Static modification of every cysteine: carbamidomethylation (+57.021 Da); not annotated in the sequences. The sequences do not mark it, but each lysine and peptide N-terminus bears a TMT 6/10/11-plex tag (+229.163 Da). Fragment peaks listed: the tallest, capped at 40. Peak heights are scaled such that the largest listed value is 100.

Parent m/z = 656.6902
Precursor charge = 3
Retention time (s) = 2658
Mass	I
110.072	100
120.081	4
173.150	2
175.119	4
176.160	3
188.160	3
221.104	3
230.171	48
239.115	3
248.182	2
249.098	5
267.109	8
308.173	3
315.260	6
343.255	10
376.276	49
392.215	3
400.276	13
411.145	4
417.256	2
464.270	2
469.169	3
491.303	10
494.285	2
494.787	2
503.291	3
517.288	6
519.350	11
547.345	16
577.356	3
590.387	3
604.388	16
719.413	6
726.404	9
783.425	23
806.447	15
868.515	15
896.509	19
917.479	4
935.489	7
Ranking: no reliable match

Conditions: The sample was taken from Mus musculus. Experimental condition: strain: C57BL/6 background; material: tibialis anterior muscle; health: mixed: healthy and Duchenne muscular dystrophy models; time: 80 weeks of age; multiplexed genotypes: wild type, mdx, mdx52 (3 mice each); fraction: IEF fraction 59. Protease used: trypsin. Instrument: Q Exactive (fragmentation by HCD).